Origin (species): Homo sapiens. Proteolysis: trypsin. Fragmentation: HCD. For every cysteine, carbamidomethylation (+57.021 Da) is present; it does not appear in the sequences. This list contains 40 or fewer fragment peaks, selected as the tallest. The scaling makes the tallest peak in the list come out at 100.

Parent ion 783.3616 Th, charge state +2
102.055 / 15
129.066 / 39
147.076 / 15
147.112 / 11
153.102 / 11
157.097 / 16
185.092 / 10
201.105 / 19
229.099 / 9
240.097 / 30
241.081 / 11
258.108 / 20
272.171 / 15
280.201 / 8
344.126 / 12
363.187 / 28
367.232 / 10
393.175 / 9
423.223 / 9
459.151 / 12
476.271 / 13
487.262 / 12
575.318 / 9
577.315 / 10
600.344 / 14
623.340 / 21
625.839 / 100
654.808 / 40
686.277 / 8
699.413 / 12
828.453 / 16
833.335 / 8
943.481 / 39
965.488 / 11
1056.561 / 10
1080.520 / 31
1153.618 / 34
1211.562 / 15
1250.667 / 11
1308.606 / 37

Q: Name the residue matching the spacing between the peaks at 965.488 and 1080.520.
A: A gap of 115.032 fits aspartate (D), residue mass 115.027.

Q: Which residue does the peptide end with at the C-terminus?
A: Lysine (K).

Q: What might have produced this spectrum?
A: EQPMDDNIFISEK
Est. probability: 0.99

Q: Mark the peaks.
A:
  102.055 a1
  147.112 y1
  240.097 b2-H2O
  241.081 b2-NH3
  258.108 b2
  344.126 int. PMD
  363.187 y3
  459.151 int. PMDD
  476.271 y4
  623.340 y5
  654.808 y11^2
  686.277 int. PMDDNI
  965.488 y8
  1080.520 y9
  1211.562 y10
  1308.606 y11

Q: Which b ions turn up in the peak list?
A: b2.